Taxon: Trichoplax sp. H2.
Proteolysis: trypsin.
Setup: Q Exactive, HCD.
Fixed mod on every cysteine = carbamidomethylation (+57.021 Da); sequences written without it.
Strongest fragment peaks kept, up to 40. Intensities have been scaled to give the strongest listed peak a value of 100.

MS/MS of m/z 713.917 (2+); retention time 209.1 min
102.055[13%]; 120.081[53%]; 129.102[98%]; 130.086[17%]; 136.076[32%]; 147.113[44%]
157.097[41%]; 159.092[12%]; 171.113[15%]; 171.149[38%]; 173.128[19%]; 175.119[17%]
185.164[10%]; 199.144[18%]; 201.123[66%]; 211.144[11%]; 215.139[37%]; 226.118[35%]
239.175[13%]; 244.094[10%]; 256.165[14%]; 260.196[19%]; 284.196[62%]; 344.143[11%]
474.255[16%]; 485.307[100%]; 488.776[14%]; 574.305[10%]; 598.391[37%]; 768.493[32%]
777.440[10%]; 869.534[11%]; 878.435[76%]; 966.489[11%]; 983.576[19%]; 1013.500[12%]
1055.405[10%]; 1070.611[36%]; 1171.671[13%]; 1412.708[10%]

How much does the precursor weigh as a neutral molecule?
It comes to 1425.819 Da, via (m/z − 1.00728) × 2.

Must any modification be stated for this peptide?
No modifications to list.

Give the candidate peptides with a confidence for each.
GVVTSNTGILPQLK, 99%

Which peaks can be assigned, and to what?
m/z 147.11: y1+
m/z 260.20: y2+
m/z 485.31: y4+
m/z 598.39: y5+
m/z 768.49: y7+
m/z 869.53: y8+
m/z 983.58: y9+
m/z 1070.61: y10+
m/z 1171.67: y11+
m/z 157.10: b2+
m/z 256.17: b3+
m/z 130.09: y1-NH3+
m/z 129.10: a2+
m/z 171.11: internal-GI
m/z 171.15: internal-VV-CO
m/z 173.13: internal-VT-CO
m/z 199.14: internal-VV
m/z 201.12: internal-VT
m/z 211.14: internal-LP
m/z 226.12: internal-PQ
m/z 284.20: internal-GIL

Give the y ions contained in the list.
y1, y2, y4, y5, y7, y8, y9, y10 and y11.

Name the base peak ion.
m/z 485.307: y4+, the last 4 residues (PQLK), charge 1+.

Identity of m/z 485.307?
Peak at m/z 485.307, assigned y4+: the last 4 residues (PQLK), charge 1+.